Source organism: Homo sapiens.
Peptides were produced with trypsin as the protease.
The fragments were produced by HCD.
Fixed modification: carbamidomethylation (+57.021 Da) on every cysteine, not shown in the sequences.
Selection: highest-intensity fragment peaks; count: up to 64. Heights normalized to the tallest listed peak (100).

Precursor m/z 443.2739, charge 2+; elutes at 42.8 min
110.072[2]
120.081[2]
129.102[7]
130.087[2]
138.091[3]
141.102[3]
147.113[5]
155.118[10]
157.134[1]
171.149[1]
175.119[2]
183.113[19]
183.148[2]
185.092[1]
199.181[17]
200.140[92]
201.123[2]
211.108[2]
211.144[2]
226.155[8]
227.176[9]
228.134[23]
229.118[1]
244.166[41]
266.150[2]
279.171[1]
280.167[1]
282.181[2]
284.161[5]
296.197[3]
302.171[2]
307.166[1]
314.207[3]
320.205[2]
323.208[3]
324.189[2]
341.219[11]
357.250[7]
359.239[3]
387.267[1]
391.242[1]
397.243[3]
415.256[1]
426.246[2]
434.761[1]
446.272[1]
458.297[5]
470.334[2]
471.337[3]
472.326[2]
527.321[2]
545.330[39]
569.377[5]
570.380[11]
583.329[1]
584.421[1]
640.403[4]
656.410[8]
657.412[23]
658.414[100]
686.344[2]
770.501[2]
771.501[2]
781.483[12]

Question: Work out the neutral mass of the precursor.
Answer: Take the m/z, subtract 1.00728, multiply what remains by 2, and you get 884.533 Da.

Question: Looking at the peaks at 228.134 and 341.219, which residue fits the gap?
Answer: Here the gap is 113.085, a match for leucine or isoleucine (L/I) with its residue mass of 113.084.

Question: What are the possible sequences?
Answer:
1) NLLSTLPK: 99%

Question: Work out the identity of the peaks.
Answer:
- 658.414: y6
- 200.140: a2
- 244.166: y2
- 545.330: y5
- 228.134: b2
- 183.113: int LS-H2O
- 199.181: int LL-CO
- 341.219: b3
- 227.176: int LL
- 226.155: y2-H2O
- 357.250: y3
- 129.102: y1-H2O
- 147.113: y1
- 458.297: y4
- 284.161: int LST-H2O
- 640.403: y6-H2O
- 296.197: int LLS-H2O
- 323.208: b3-H2O
- 314.207: int LLS
- 211.144: int LP
- 130.087: y1-NH3
- 183.148: int LP-CO
- 324.189: b3-NH3
- 771.501: y7
- 201.123: int LS
- 527.321: y5-H2O
- 211.108: b2-NH3
- 302.171: int LST
- 415.256: int LLST
- 434.761: parent-NH3++

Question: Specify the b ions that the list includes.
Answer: b2 and b3.

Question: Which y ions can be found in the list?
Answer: y1, y2, y3, y4, y5, y6 and y7.

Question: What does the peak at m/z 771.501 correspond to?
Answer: mz=771.501; ion=y7; description=the last 7 residues (LLSTLPK), charge 1+